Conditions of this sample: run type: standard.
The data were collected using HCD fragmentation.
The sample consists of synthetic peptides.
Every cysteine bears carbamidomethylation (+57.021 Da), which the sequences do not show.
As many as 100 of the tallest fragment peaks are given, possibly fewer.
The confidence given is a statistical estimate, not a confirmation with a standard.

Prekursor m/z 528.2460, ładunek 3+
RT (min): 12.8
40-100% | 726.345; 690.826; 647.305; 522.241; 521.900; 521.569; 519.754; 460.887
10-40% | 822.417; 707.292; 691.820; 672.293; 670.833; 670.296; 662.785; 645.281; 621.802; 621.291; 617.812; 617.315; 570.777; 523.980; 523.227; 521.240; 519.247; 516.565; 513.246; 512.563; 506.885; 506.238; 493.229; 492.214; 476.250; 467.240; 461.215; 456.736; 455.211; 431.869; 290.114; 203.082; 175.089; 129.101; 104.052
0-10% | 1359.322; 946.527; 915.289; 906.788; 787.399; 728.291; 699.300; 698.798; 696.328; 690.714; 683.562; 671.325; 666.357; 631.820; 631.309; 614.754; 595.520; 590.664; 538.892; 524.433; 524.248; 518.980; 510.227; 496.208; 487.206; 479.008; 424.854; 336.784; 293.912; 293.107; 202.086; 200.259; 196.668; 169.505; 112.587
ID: MASPPRCSPTAHDR
ID confidence: strong
Calculated mass: 1581.7140 Da; Backbone bonds with an ion: 4 of 13; Precursor neutral mass: 1581.716 Da
Annotated peaks: 104.052: imm. M; 175.089: a2+; 203.082: b2+; 290.114: b3+; 460.887: y12+++; 522.241: parent-H2O+++; 647.305: b12++; 690.826: y12++; 726.345: y13++